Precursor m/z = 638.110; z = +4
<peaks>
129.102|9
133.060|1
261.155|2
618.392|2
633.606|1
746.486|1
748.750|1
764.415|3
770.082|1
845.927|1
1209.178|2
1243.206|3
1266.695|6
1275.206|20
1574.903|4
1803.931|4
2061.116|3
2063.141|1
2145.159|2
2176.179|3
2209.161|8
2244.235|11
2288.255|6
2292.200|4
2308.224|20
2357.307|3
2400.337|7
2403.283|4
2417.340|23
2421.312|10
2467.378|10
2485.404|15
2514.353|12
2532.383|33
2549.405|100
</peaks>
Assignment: KIVMNM(+15.99)NKSTRAHYLKKTKKN
Estimated confidence: tentative, 50%
Alternatives: KIVM(+15.99)NMNKSTRAHYLKKTKKN - speculative, 35%
From protein: Very-long-chain 3-oxoacyl-CoA reductase (HSD17B12, Q53GQ0)
Observed mass: 2548.411 Da
Fragment assignments, taking the likeliest candidate:
133.060  y1
261.155  y2
618.392  y5
633.606  p-H2O(4+)
746.486  y6
770.082  y19(3+)
845.927  b14(2+)
1209.178  b20(2+)
1275.206  p(2+)
1574.903  y13
1803.931  b15
2145.159  y18-CH4SO
2209.161  y18
2244.235  y19-CH4SO
2308.224  y19
2357.307  y20-CH4SO
2400.337  b20-NH3
2403.283  y20-H2O
2417.340  b20
2421.312  y20
2549.405  p

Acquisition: Sample details: organism: Homo sapiens infected with Mycobacterium bovis BCG; strain: THP-1; material: macrophage-like cells (PMA-differentiated); treatment: infection with BCG-GFP; extract: HLA class I-bound peptides (W6/32 immunoprecipitation); fraction: pooled even HPLC fractions. No protease was used to prepare these peptides. The data come from Orbitrap Fusion Lumos.